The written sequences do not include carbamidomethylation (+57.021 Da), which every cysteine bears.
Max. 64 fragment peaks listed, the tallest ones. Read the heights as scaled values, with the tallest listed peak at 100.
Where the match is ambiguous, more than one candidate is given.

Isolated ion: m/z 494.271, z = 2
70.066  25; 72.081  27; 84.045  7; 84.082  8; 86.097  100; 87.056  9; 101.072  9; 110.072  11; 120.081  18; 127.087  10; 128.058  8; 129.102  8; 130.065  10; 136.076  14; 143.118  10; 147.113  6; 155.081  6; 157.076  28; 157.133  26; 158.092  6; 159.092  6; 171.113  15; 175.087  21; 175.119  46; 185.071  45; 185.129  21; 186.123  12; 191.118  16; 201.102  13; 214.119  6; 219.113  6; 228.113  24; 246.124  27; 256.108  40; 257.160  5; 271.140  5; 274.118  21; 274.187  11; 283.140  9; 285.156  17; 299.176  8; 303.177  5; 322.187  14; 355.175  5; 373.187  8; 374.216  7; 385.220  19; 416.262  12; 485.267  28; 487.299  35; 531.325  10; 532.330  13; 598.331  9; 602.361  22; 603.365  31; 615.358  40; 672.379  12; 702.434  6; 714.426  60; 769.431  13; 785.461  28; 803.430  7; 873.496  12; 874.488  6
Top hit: AFPGQLAAGR (confidence 99%)
Monoisotopic mass: 986.5298 Da; Matched intensity: 39%; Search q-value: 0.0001
Marked peaks: 175.119 (y1), 303.177 (y3), 374.216 (y4), 487.299 (y5), 615.358 (y6), 672.379 (y7), 769.431 (y8), 385.220 (y8^2), 219.113 (b2), 373.187 (b4), 158.092 (y1-NH3), 598.331 (y6-NH3), 201.102 (b2-H2O), 355.175 (b4-H2O), 191.118 (a2), 485.267 (p-H2O^2), 283.140 (PGQ internal), 70.066 (imm. P), 84.045 (imm. Q-NH3), 86.097 (imm. L/I), 101.072 (imm. Q), 120.081 (imm. F)

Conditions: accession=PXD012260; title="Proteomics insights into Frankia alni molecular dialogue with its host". The sample material stems from Frankia alni ACN14a. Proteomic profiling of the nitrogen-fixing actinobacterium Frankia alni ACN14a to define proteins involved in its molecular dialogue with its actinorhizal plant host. Recorded for this sample: strain: ACN14a. The enzyme used for digestion was trypsin. Instrument: Q Exactive.